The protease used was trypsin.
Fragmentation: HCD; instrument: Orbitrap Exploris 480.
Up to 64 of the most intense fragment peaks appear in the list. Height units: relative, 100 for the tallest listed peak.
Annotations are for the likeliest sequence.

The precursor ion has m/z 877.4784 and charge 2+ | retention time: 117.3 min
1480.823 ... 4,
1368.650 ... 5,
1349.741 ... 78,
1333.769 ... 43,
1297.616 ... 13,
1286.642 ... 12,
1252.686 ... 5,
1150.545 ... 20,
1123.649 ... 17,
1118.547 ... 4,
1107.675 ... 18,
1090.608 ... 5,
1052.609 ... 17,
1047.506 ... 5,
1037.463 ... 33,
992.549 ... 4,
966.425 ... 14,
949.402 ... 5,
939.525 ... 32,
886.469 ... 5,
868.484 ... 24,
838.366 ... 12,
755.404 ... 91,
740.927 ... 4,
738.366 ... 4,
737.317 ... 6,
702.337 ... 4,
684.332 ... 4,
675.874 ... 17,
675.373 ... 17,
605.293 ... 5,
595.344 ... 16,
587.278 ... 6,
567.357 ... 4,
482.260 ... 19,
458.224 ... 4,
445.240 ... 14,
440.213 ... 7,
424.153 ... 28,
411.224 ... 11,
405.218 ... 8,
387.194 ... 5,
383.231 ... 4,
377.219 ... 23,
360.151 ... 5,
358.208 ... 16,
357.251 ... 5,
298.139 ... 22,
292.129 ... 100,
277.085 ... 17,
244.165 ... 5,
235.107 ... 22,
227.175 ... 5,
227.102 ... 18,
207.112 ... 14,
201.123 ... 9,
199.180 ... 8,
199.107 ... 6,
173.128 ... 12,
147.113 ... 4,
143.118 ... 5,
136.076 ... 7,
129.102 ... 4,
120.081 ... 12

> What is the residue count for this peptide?
A total of 17 residues.

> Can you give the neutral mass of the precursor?
1752.942 Da; that is (m/z − 1.00728) times 2.

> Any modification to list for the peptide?
No reportable modification.

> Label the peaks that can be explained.
147.113 [y_1 +K], 358.208 [y_3 +PN], 445.240 [y_4 +S], 755.404 [y_7 +PNV], 868.484 [y_8 +I], 939.525 [y_9 +A], 1052.609 [y_10 +L], 1123.649 [y_11 +A], 1252.686 [y_12 +E], 1349.741 [y_13 +P], 675.373 [y_13(2+)], 235.107 [b_2 +SF], 292.129 [b_3 +G], 886.469 [b_9], 129.102 [y_1-H2O], 684.332 [b_7-H2O], 207.112 [a_2], 199.107 [int PE-CO], 227.102 [int PE], 298.139 [int PEA], 411.224 [int LPEA], 482.260 [int PEALA], 595.344 [int PEALAI], 120.081 [imm. F], 675.874 [y_13(2+) isotope]

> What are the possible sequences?
SFGLPEALAIPNVSPNK (high, 99%)
Probable co-eluting peptide: SIADAFLAQTFDENGR (2+, m/z 877.92): 201.123 [b_2], 458.224 [b_5], 605.293 [b_6], 737.317 [y_6], 838.366 [y_7], 966.425 [y_8], 1037.463 [y_9], 1150.545 [y_10], 1297.616 [y_11], 1368.650 [y_12]